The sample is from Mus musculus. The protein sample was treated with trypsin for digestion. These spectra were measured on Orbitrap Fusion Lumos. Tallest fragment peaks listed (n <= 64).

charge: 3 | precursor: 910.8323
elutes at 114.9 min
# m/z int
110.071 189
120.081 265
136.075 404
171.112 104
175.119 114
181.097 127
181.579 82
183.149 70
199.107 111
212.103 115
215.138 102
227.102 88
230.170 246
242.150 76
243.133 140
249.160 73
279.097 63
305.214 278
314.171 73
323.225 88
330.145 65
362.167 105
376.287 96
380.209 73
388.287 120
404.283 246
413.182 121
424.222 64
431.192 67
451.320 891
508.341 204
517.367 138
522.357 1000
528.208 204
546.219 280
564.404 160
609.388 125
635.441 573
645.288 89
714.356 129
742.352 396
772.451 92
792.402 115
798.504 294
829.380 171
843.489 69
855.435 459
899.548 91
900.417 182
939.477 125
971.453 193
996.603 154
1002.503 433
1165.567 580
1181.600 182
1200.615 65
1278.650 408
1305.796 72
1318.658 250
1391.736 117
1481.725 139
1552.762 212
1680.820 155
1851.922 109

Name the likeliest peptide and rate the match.
LEAYQHLFYLLQTNPTYLAK[+304.2071], probability 0.99

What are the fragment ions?
mz,ion
522.357,y2
451.320,y1
1165.567,b9
635.441,y3
855.435,b7
1002.503,b8
1278.650,b10
136.075,imm Y
742.352,b6
798.504,y4
305.214,intact tag
120.081,imm F
110.071,imm H
996.603,y6
243.133,b2
714.356,a6
181.097,internal PT-H2O
1391.736,b11
212.103,internal NP
199.107,internal PT
171.112,internal PT-CO
215.138,a2
899.548,y5
242.150,internal LQ
314.171,b3
424.222,internal LFY